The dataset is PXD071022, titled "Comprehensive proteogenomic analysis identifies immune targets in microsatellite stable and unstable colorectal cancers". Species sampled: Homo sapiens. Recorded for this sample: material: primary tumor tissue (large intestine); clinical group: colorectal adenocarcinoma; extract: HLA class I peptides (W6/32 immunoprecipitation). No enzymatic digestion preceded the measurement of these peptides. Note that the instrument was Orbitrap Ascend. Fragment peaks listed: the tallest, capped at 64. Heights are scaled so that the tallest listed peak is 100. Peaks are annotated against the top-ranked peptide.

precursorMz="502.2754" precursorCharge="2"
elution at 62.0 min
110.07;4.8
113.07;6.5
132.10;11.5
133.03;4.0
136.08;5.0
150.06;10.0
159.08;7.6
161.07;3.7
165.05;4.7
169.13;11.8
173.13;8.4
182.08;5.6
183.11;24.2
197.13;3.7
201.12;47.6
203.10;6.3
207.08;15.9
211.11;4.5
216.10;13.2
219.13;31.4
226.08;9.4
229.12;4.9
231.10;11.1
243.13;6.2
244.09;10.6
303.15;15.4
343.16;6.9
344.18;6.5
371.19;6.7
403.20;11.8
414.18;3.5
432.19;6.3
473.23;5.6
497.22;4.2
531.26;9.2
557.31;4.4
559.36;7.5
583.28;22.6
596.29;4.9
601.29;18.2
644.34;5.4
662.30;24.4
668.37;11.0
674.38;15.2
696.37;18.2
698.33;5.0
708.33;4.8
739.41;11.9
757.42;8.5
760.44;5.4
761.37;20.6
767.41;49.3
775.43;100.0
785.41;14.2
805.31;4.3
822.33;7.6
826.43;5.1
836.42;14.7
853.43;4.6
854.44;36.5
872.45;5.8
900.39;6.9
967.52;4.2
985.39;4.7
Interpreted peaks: {"y1": 132.10, "internal AS": 159.08, "a2": 201.12, "b2-H2O": 211.11, "y2": 219.13, "b2": 229.12, "y5": 559.36, "b5-H2O": 583.28, "y6": 674.38, "b6-H2O": 696.37, "y7-H2O": 757.42, "b7-H2O": 767.41, "y7": 775.43, "b7": 785.41, "b8-H2O": 854.44, "b8": 872.45}
Peptide call: EVTDRIASL, 99%
Modifications: none
Monoisotopic mass: 1002.5346 Da
Precursor mass error: +1.7 ppm
Bond coverage: 5 of 8
From protein: Echinoderm microtubule-associated protein-like 1 (EML1, O00423)
Protein's organism: Homo sapiens
Observed mass: 1002.536 Da
Probably mixed in: TELEQPVGM (2+, m/z 502.24): y1 150.06, y2 207.08, b2 231.10, b3 344.18, y4 403.20, b4 473.23, y5 531.26, b5 601.29, b6 698.33